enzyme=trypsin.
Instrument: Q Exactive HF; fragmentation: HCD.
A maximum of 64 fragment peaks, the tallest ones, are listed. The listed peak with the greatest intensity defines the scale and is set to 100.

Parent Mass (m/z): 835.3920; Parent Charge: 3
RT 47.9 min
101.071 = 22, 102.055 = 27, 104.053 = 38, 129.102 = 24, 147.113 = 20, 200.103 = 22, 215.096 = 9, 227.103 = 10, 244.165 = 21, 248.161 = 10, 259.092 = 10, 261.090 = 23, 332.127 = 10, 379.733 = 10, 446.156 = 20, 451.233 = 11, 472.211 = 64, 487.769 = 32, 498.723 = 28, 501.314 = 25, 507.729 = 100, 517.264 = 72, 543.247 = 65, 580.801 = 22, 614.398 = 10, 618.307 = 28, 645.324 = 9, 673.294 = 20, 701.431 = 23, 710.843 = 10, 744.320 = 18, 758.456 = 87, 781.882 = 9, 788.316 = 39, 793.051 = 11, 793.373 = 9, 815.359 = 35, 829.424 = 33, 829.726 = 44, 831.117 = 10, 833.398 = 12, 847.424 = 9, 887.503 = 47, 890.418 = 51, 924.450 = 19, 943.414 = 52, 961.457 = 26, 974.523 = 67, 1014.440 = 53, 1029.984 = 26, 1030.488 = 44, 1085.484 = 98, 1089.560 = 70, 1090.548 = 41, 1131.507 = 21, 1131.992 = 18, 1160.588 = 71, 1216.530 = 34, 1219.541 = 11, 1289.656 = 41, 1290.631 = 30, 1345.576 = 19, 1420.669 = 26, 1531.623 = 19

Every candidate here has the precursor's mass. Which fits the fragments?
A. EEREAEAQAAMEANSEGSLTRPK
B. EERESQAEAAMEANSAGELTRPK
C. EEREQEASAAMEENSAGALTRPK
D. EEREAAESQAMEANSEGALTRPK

Answer: A

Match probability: 0.99
Explained peaks:
ion	m/z
Q immonium	101.071
a1	102.055
M immonium	104.053
y1-H2O	129.102
y1	147.113
internal-AQ	200.103
y2	244.165
b2	259.092
internal-ME	261.090
internal-AME	332.127
y7^2	379.733
b8^2	472.211
y9^2	487.769
b9-H2O^2	498.723
y4	501.314
b9^2	507.729
b10^2	543.247
y5	614.398
b12^2	673.294
y6	701.431
b6	744.320
y7	758.456
b7	815.359
parent-NH3^3	829.726
y8	887.503
b8	943.414
y9	974.523
b9	1014.440
b10	1085.484
b11	1216.530
b12	1345.576